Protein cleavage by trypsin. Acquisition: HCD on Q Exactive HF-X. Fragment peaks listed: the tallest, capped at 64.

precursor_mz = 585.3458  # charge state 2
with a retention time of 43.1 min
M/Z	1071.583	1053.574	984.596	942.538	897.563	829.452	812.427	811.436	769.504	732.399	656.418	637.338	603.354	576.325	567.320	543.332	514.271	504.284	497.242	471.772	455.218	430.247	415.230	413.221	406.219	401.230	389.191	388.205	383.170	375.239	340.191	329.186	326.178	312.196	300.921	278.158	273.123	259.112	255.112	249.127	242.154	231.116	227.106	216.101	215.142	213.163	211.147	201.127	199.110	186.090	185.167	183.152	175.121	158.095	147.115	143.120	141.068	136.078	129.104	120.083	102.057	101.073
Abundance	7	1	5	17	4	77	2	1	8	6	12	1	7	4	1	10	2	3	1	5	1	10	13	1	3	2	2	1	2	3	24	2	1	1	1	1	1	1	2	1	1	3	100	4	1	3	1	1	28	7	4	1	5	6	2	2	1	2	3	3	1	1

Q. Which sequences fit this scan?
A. {"NASQLILPASR": 0.99}

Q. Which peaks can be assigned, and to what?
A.
immonium Q	101.073
a(2)	158.095
y(1)	175.121
b(2)	186.090
b(3)-H2O	255.112
b(3)	273.123
b(4)-H2O	383.170
y(4)-NH3	413.221
y(4)	430.247
b(5)-NH3	497.242
b(5)	514.271
y(5)	543.332
y(6)	656.418
y(7)	769.504
y(8)	897.563
y(9)	984.596
Probable co-eluting peptide: PELPEVETVR, charge 2, m/z 584.82; its peaks: b(2) 227.106, b(3) 340.191, y(3) 375.239, y(4) 504.284, y(5) 603.354, y(6) 732.399, y(7) 829.452, y(8) 942.538, y(9) 1071.583